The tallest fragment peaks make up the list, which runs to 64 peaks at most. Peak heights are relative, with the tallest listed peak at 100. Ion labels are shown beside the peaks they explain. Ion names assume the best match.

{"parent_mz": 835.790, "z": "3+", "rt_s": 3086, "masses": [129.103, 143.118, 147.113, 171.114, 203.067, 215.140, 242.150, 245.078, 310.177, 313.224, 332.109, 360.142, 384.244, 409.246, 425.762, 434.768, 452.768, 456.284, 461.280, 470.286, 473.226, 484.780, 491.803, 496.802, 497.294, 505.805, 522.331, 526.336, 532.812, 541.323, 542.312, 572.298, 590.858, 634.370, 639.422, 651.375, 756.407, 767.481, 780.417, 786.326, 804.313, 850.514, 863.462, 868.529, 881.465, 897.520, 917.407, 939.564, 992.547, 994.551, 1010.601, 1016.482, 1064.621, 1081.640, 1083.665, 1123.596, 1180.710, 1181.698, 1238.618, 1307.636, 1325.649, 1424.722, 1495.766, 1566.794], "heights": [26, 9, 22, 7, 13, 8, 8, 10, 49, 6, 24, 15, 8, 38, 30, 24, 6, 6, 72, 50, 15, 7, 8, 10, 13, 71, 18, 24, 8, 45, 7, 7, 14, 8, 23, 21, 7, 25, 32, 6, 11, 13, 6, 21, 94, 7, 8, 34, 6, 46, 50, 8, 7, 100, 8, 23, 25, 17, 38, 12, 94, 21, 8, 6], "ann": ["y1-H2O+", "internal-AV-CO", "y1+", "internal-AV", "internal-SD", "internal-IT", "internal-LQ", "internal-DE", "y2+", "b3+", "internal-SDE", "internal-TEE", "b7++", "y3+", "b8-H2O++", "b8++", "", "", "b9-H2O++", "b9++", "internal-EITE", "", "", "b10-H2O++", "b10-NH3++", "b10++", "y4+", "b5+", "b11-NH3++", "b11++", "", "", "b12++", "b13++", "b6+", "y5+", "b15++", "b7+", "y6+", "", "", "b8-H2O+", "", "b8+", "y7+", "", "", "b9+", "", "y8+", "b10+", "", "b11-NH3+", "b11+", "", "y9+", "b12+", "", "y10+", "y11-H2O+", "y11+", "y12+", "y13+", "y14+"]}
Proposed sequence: KAINVLQTAAAVSDEITEEIVYK
Chance of being right: 0.99
Modifications: none | Chemical formula: C111H185N27O38 | Matched intensity: 92% | Cleavages seen: 19 of 22 | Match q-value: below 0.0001 | Protein match: Replication factor C small subunit (rfcS, Q6M044) | Position in protein: 197-219 | Protein's organism: Methanococcus maripaludis | Precursor neutral mass: 2504.348 Da | Residues whose order the peaks leave open: K1-I3, N4-V5

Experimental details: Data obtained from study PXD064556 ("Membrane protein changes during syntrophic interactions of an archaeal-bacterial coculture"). Species listed for the study: Nitratidesulfovibrio vulgaris str. Hildenborough and Methanococcus maripaludis S2. Experimental condition: treatment: monoculture; material: whole cells; medium: CCMA medium, anaerobic, 37 °C; time: stationary phase. The digest was prepared with trypsin. Instrument: Orbitrap Exploris 480, HCD.